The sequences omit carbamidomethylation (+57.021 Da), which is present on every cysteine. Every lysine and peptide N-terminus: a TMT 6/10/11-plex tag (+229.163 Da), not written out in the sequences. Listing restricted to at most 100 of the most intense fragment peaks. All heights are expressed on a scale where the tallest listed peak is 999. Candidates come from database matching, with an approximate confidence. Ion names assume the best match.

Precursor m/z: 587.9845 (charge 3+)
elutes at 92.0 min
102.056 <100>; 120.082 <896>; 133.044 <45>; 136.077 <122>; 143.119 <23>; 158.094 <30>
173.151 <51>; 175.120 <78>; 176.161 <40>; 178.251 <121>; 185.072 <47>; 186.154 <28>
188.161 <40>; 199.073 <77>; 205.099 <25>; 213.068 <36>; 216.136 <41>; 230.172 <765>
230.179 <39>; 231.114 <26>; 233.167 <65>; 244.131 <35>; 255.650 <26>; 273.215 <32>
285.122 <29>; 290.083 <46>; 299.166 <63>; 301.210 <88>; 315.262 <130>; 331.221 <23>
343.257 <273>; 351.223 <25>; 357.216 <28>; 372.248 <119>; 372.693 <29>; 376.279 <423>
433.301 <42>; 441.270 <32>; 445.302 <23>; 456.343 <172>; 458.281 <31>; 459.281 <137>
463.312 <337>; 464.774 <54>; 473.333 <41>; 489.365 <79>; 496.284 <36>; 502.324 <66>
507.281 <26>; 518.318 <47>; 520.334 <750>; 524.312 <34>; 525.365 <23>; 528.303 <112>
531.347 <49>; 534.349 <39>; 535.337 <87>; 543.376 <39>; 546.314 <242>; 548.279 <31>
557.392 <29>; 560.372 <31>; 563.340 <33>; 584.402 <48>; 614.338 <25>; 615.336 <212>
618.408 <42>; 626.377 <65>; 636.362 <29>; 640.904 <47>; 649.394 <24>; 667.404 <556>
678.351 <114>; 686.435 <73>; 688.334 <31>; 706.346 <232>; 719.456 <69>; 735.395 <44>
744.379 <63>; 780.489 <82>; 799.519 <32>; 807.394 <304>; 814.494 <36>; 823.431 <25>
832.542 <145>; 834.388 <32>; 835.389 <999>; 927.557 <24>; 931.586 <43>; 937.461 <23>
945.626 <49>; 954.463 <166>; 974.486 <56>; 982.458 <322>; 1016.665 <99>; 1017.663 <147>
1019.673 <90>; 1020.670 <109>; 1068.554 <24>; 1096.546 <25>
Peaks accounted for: 376.279 -> y1 +K, 463.312 -> y2 +S, 520.334 -> y3 +G, 667.404 -> y4 +F, 780.489 -> y5 +L, 927.557 -> y6 +F, 301.210 -> b1 +A, 372.248 -> b2 +A, 459.281 -> b3 +S, 546.314 -> b4 +S, 706.346 -> b5 +C, 835.389 -> b6 +E, 982.458 -> b7 +F, 445.302 -> y2-18, 502.324 -> y3-18, 649.394 -> y4-18, 441.270 -> b3-18, 528.303 -> b4-18, 688.334 -> b5-18, 273.215 -> a1, 518.318 -> a4, 678.351 -> a5, 807.394 -> a6, 954.463 -> a7, 205.099 -> internal FG, 290.083 -> internal CE, 102.056 -> Imm-E, 120.082 -> Imm-F, 133.044 -> Imm-C(cam), 230.172 -> whole tag
Top candidate: AASSCEFLFGSK
Probability: 0.99
Modifications: only the fixed ones
Chemical formula: C73[13C]8H126N16[15N]2O23S
Calculated mass: 1760.9173 Da
Precursor error: +8.1 ppm
Matched intensity: 64%
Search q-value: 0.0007
Protein: DEAD/DEAH box helicase domain protein (Dhaf_0631, B8FV51)
Position in protein: 396-407
Taxon: Desulfitobacterium hafniense
Observed mass: 1760.932 Da
Stretches of unproven order: none

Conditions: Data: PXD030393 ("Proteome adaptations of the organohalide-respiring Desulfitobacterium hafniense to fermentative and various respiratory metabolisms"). The sample was prepared from Desulfitobacterium hafniense DCB-2. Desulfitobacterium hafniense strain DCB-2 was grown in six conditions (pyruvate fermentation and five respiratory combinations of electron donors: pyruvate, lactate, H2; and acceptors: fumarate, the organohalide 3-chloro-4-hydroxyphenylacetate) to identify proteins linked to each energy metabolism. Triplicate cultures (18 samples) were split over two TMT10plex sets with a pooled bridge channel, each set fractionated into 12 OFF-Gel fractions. Recorded for this sample: strain: DCB-2; material: cells; extract: OFF-Gel peptide fraction; fraction: 07. The digestion used trypsin. Tandem mass spectra were obtained on Orbitrap Fusion Lumos by means of HCD fragmentation.